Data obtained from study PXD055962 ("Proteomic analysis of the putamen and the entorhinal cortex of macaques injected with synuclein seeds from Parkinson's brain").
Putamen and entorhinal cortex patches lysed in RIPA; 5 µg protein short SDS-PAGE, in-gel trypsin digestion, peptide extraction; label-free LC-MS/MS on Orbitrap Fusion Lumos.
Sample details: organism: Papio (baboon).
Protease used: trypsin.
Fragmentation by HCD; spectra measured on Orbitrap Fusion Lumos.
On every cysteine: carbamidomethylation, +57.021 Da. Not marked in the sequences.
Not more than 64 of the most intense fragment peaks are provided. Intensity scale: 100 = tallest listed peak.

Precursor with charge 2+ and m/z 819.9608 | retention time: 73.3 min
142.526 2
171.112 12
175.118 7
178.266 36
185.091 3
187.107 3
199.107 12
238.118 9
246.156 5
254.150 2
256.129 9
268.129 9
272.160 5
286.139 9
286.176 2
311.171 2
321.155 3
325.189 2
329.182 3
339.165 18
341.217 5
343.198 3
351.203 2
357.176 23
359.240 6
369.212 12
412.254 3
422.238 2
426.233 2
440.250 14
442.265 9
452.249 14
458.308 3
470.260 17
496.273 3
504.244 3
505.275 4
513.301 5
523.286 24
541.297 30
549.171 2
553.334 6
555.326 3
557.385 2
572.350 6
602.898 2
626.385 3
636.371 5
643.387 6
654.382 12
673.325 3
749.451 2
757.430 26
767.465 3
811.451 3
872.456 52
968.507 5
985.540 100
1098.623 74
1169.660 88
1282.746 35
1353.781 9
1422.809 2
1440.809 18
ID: TPSALAILDNANVLAR (confidence 99%)
Modified residues: none
Calculated mass: 1637.9101 Da
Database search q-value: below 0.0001
Source protein: Fructose-bisphosphate aldolase (ALDOC, A0A096P398)
Neutral mass: 1637.907 Da
Residues whose order the peaks leave open: T1-P2
Fragment assignments: a2 = 171.112, y1 = 175.118, internal PS = 185.091, b2 = 199.107, internal PSA-H2O = 238.118, y2 = 246.156, internal SAL-H2O = 254.150, internal PSA = 256.129, b3-H2O = 268.129, internal SAL = 272.160, b3 = 286.139, a4 = 329.182, b4-H2O = 339.165, internal SALA = 343.198, b4 = 357.176, y3 = 359.240, internal PSAL = 369.212, internal PSALA = 440.250, a5 = 442.265, b5-H2O = 452.249, y4 = 458.308, b5 = 470.260, a6 = 513.301, b6-H2O = 523.286, b6 = 541.297, internal PSALAI = 553.334, y5-NH3 = 555.326, y5 = 572.350, a7 = 626.385, b7-H2O = 636.371, y6 = 643.387, b7 = 654.382, b8-H2O = 749.451, y7 = 757.430, b8 = 767.465, p-NH3^2 = 811.451, y8 = 872.456, y9-NH3 = 968.507, y9 = 985.540, y10 = 1098.623, y11 = 1169.660, y12 = 1282.746, y13 = 1353.781, y14-H2O = 1422.809, y14 = 1440.809